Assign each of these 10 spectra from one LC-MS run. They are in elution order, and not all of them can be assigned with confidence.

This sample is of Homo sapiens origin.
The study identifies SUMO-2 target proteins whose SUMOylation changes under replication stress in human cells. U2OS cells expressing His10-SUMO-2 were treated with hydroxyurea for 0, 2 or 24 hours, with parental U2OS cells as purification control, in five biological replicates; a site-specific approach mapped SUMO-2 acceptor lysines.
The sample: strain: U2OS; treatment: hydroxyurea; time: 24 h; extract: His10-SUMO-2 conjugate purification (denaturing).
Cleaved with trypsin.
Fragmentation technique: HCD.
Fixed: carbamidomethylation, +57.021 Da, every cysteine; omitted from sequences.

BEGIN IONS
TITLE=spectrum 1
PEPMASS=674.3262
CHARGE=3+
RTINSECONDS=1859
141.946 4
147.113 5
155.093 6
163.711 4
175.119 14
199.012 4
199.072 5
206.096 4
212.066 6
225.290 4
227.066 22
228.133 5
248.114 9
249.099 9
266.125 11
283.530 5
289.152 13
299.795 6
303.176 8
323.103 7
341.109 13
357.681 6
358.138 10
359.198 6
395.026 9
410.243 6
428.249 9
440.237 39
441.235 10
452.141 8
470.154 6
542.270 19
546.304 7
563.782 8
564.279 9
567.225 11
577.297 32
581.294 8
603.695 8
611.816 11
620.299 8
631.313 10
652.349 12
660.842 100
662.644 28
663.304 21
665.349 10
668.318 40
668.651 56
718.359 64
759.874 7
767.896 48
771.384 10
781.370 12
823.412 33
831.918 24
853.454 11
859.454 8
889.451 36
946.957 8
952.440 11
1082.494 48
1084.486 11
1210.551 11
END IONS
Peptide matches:
1. EDNQVDVRFFGHHHQR (prob. 0.90)
Mass error: +7.7 ppm
Taxon: Homo sapiens
Ion assignments:
m/z 175.12: y1
m/z 303.18: y2
m/z 440.24: y3
m/z 577.30: y4
m/z 289.15: y4^2
m/z 357.68: y5^2
m/z 771.38: y6
m/z 660.84: y10^2
m/z 718.36: y11^2
m/z 767.90: y12^2
m/z 831.92: y13^2
m/z 823.41: y13-NH3^2
m/z 227.07: b2-H2O
m/z 341.11: b3-H2O
m/z 470.15: b4-NH3
m/z 668.32: p-H2O^3
m/z 668.65: p-NH3^3
m/z 228.13: QV internal
m/z 266.13: HQ internal
m/z 358.14: DNQ internal

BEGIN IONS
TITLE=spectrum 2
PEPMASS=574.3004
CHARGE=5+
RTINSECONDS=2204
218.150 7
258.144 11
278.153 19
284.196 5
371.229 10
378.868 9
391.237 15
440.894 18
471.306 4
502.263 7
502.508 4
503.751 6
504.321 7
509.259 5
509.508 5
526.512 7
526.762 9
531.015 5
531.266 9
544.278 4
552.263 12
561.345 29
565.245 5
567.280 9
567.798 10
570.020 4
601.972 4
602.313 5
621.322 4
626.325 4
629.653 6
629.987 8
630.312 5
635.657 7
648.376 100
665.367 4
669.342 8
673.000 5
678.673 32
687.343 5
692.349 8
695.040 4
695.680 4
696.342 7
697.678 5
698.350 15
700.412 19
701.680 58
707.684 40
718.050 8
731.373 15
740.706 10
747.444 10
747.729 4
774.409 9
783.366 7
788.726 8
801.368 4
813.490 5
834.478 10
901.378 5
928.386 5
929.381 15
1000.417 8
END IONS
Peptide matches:
1. SRSHSARSHKWPRTETESVSGLLMK (prob. 0.99)
Mass error: +1.2 ppm
Taxon: Homo sapiens
Ion assignments:
m/z 278.15: y2
m/z 391.24: y3
m/z 504.32: y4
m/z 561.35: y5
m/z 648.38: y6
m/z 747.44: y7
m/z 834.48: y8
m/z 774.41: y14^2
m/z 503.75: b9^2
m/z 567.80: b10^2
m/z 378.87: b10^3
m/z 440.89: b11^3
m/z 601.97: b15^3
m/z 635.66: b16^3
m/z 678.67: b17^3
m/z 707.68: b18^3
m/z 740.71: b19^3
m/z 788.73: b21^3
m/z 258.14: SGL internal
m/z 284.20: GLL internal
m/z 371.23: SGLL internal

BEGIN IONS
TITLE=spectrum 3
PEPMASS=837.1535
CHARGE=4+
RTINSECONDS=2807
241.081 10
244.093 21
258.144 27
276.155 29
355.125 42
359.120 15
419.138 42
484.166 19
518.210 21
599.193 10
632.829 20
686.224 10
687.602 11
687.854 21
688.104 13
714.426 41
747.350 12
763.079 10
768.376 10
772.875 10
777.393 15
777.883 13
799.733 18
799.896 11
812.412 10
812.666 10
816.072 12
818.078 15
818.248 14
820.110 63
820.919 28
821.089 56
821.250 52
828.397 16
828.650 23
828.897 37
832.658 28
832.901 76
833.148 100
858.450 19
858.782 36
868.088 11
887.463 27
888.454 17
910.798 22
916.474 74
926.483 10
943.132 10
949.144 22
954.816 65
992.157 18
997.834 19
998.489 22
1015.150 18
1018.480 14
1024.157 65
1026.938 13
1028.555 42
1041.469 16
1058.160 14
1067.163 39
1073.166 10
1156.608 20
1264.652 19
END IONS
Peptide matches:
1. (-17.03)-QENEDSSDATTPVPRVRTDYVVRPSTGEEK (prob. 0.90)
Mass error: +2.8 ppm
Taxon: Homo sapiens
Ion assignments:
m/z 276.16: y2
m/z 747.35: y7
m/z 1264.65: y11
m/z 632.83: y11^2
m/z 820.11: y22^3
m/z 858.45: y23^3
m/z 887.46: y24^3
m/z 916.47: y25^3
m/z 954.82: y26^3
m/z 997.83: y27^3
m/z 241.08: b2
m/z 355.13: b3
m/z 484.17: b4
m/z 599.19: b5
m/z 686.22: b6
m/z 1041.47: b19^2
m/z 1024.16: b28^3
m/z 1067.16: b29^3
m/z 258.14: y2-H2O
m/z 832.66: p-H2O^4
m/z 832.90: p-NH3^4
m/z 244.09: EN internal
m/z 359.12: NED internal
m/z 419.14: EDSS internal
m/z 833.15: p-NH3^4+i
m/z 858.78: y23^3+i

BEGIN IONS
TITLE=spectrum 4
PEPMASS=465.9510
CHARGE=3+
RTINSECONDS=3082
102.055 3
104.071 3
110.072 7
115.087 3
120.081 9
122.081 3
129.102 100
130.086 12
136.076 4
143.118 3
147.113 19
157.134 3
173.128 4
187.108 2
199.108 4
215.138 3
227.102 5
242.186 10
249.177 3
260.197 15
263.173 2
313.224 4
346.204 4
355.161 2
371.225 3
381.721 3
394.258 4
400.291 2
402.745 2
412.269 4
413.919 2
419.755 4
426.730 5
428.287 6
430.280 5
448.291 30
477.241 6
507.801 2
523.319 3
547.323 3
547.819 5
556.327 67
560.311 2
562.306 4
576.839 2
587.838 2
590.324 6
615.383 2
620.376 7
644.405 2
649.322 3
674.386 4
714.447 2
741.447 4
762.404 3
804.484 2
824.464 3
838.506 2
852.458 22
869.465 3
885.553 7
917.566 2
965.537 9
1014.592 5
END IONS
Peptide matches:
1. (+43.01)-LKPEQIRVEIK (prob. 0.99)
Mass error: +4.7 ppm
Taxon: Homo sapiens
Ion assignments:
m/z 147.11: y1
m/z 260.20: y2
m/z 644.41: y5
m/z 885.55: y7
m/z 1014.59: y8
m/z 507.80: y8^2
m/z 556.33: y9^2
m/z 620.38: y10^2
m/z 413.92: y10^3
m/z 130.09: y1-NH3
m/z 242.19: y2-H2O
m/z 371.23: y3-H2O
m/z 547.32: y9-H2O^2
m/z 547.82: y9-NH3^2
m/z 560.31: b9-NH3^2
m/z 129.10: a1
m/z 199.11: PE-CO internal
m/z 227.10: PE internal
m/z 355.16: PEQ internal
m/z 102.06: imm E

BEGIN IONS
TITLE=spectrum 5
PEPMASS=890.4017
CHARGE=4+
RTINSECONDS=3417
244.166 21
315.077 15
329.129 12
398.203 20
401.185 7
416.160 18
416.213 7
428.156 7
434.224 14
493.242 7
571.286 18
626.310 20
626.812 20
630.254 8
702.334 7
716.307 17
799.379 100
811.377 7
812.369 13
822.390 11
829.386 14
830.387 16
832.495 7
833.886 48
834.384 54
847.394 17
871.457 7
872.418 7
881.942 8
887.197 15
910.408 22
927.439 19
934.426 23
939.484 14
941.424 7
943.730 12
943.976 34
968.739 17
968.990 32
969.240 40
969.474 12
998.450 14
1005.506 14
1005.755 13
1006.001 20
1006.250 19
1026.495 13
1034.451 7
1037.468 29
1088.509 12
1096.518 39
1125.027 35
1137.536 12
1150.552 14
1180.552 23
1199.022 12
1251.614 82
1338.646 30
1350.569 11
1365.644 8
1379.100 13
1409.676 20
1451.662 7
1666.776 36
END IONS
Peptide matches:
1. QMSVNSSIMGM(+15.99)QGPNLSNPCASPQVQPMHSEAK (prob. 0.65)
2. QMSVNSSIM(+15.99)GMQGPNLSNPCASPQVQPMHSEAK (prob. 0.25)
The fragments leave the site open.
Taxon: Homo sapiens
Ion assignments, assuming the first:
m/z 434.22: y4
m/z 571.29: y5
m/z 702.33: y6
m/z 799.38: y7
m/z 927.44: y8
m/z 1026.50: y9
m/z 1251.61: y11
m/z 626.31: y11^2
m/z 1338.65: y12
m/z 1409.68: y13
m/z 1666.78: y15
m/z 833.89: y15^2
m/z 934.43: y17^2
m/z 1096.52: y20^2
m/z 1125.03: y21^2
m/z 847.39: b8
m/z 416.21: y4-H2O
m/z 910.41: y8-NH3
m/z 1137.54: y10-NH3
m/z 1180.55: y22-NH3^2
m/z 329.13: b3-H2O
m/z 630.25: b6-NH3
m/z 716.31: b7-H2O
m/z 829.39: b8-H2O
m/z 416.16: PCAS internal
m/z 626.81: y11^2+i
m/z 834.38: y15^2+i

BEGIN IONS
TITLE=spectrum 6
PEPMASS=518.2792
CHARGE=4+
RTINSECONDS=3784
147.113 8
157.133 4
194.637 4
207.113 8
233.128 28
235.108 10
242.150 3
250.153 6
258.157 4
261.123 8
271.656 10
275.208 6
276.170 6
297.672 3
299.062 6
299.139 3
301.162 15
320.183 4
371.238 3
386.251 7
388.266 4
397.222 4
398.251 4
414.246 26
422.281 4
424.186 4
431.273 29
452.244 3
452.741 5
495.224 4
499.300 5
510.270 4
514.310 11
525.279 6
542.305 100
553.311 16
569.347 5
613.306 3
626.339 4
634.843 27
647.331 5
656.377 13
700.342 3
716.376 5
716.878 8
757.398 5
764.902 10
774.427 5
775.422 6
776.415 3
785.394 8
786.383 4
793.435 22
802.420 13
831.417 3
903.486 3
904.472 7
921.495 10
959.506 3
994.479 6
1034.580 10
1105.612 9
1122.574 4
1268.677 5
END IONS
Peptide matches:
1. (+43.01)-TRIQPYYALQHSFFKK (prob. 0.99)
Mass error: +1.5 ppm
Taxon: Homo sapiens
Ion assignments:
m/z 147.11: y1
m/z 275.21: y2
m/z 422.28: y3
m/z 569.35: y4
m/z 656.38: y5
m/z 793.44: y6
m/z 397.22: y6^2
m/z 921.50: y7
m/z 1034.58: y8
m/z 1105.61: y9
m/z 553.31: y9^2
m/z 1268.68: y10
m/z 634.84: y10^2
m/z 716.38: y11^2
m/z 764.90: y12^2
m/z 510.27: y12^3
m/z 301.16: b2
m/z 414.25: b3
m/z 542.31: b4
m/z 271.66: b4^2
m/z 320.18: b5^2
m/z 802.42: b6
m/z 775.42: y6-H2O
m/z 776.42: y6-NH3
m/z 903.49: y7-H2O
m/z 904.47: y7-NH3
m/z 452.24: y7-H2O^2
m/z 452.74: y7-NH3^2
m/z 525.28: b4-NH3
m/z 785.39: b6-NH3
m/z 386.25: a3
m/z 514.31: a4
m/z 774.43: a6
m/z 207.11: YA-CO internal
m/z 233.13: PY-CO internal
m/z 235.11: YA internal
m/z 242.15: IQ internal
m/z 261.12: PY internal
m/z 276.17: FK internal
m/z 398.25: RIQ internal
m/z 424.19: PYY internal
m/z 495.22: PYYA internal
m/z 716.88: y11^2+i

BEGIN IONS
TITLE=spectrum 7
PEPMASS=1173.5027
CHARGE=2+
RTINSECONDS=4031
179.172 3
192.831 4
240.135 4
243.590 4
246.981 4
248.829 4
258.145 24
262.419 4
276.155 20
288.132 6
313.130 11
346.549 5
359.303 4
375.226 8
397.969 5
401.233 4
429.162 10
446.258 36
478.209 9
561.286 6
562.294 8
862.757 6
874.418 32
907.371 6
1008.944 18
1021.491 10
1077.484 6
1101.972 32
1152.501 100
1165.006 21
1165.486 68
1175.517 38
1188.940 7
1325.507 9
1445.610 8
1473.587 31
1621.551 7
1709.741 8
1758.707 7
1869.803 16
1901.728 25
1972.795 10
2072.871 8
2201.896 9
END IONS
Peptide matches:
1. (+43.01)-TWFCECNQRFPSEDAVEK (prob. 0.90)
Mass error: +2.9 ppm
Taxon: Homo sapiens
Ion assignments:
m/z 276.16: y2
m/z 375.23: y3
m/z 446.26: y4
m/z 561.29: y5
m/z 874.42: y8
m/z 1021.49: y9
m/z 2201.90: y17
m/z 478.21: b3
m/z 1325.51: b9
m/z 258.15: y2-H2O
m/z 313.13: b2-H2O
m/z 1165.01: p-NH3^2
m/z 429.16: PSED internal

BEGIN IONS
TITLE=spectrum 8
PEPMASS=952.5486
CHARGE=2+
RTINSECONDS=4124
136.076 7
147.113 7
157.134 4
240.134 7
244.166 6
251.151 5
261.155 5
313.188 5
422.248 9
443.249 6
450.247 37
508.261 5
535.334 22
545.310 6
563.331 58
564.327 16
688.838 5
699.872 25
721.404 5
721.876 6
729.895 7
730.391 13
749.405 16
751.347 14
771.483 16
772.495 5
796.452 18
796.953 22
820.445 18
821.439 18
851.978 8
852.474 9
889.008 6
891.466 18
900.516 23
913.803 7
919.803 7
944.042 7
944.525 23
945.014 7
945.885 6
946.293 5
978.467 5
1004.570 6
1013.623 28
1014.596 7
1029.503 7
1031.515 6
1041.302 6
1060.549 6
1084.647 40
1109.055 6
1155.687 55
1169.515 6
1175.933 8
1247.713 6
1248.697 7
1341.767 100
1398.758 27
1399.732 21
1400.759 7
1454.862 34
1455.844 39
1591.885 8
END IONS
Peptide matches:
1. AIQHLWAAIEIIRNQK (prob. 0.99)
Mass error: +1.8 ppm
Taxon: Homo sapiens
Ion assignments:
m/z 147.11: y1
m/z 545.31: y4
m/z 771.48: y6
m/z 900.52: y7
m/z 1013.62: y8
m/z 1084.65: y9
m/z 1155.69: y10
m/z 1341.77: y11
m/z 1454.86: y12
m/z 1591.89: y13
m/z 796.45: y13^2
m/z 313.19: b3
m/z 450.25: b4
m/z 563.33: b5
m/z 749.41: b6
m/z 820.45: b7
m/z 891.47: b8
m/z 1004.57: b9
m/z 851.98: y14-NH3^2
m/z 157.13: a2
m/z 422.25: a4
m/z 535.33: a5
m/z 944.04: p-NH3^2
m/z 251.15: HL internal
m/z 796.95: y13^2+i
m/z 852.47: y14-NH3^2+i

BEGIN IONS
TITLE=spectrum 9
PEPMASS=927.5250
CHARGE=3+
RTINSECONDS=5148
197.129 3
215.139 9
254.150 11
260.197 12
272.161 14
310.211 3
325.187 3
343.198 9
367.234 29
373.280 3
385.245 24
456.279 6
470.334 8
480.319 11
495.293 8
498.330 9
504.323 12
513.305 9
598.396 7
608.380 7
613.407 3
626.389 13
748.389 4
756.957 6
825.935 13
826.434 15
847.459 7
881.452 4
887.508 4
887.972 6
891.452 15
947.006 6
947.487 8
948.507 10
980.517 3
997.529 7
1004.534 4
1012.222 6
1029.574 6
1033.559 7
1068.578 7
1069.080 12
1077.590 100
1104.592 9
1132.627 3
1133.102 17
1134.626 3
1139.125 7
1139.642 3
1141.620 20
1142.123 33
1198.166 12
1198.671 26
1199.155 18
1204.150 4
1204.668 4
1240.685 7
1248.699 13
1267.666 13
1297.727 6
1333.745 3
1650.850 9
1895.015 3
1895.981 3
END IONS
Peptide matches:
1. IGITLQPVALHRNVYASVVEDMILK picked at isotope +1 (prob. 0.90)
Taxon: Homo sapiens
Ion assignments:
m/z 260.20: y2
m/z 373.28: y3
m/z 504.32: y4
m/z 748.39: y6
m/z 847.46: y7
m/z 1033.56: y9
m/z 1104.59: y10
m/z 1267.67: y11
m/z 1077.59: y19^2
m/z 1141.62: y20^2
m/z 1198.17: y21^2
m/z 1248.70: y22^2
m/z 1333.75: y24^2
m/z 385.25: b4
m/z 498.33: b5
m/z 626.39: b6
m/z 756.96: b14^2
m/z 1204.15: b22^2
m/z 1068.58: y19-H2O^2
m/z 1069.08: y19-NH3^2
m/z 1132.63: y20-H2O^2
m/z 1133.10: y20-NH3^2
m/z 367.23: b4-H2O
m/z 480.32: b5-H2O
m/z 608.38: b6-H2O
m/z 470.33: a5
m/z 598.40: a6
m/z 197.13: PV internal
m/z 215.14: IT internal
m/z 254.15: GIT-H2O internal
m/z 272.16: GIT internal
m/z 325.19: QPV internal
m/z 343.20: TLQ internal
m/z 456.28: ITLQ internal
m/z 1142.12: y20^2+i
m/z 1198.67: y21^2+i

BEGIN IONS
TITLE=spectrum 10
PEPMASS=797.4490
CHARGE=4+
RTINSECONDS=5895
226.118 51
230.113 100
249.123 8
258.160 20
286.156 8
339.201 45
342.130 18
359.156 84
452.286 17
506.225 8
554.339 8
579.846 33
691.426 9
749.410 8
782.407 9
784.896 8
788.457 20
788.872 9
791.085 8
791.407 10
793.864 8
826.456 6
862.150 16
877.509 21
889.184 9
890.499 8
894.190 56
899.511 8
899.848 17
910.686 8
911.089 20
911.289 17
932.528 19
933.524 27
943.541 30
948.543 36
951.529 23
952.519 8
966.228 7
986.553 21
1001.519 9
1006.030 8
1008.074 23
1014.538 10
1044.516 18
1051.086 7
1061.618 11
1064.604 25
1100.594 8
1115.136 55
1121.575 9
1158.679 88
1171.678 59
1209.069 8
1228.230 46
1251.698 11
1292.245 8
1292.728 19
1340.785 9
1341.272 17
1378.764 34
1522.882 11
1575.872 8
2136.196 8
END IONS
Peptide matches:
1. TQEFPQILTLIGRNPVGYPLAWQFLRK picked at isotope +1 (prob. 0.90)
Taxon: Homo sapiens
Ion assignments:
m/z 691.43: y5
m/z 877.51: y6
m/z 948.54: y7
m/z 1061.62: y8
m/z 1158.68: y9
m/z 579.85: y9^2
m/z 1378.76: y11
m/z 951.53: y16^2
m/z 1008.07: y17^2
m/z 1064.60: y18^2
m/z 1115.14: y19^2
m/z 1171.68: y20^2
m/z 1228.23: y21^2
m/z 1292.25: y22^2
m/z 1340.79: y23^2
m/z 894.19: y23^3
m/z 230.11: b2
m/z 359.16: b3
m/z 506.23: b4
m/z 1014.54: b18^2
m/z 342.13: b3-NH3
m/z 1006.03: b18-NH3^2
m/z 226.12: PQ internal
m/z 339.20: PQI internal
m/z 452.29: PQIL internal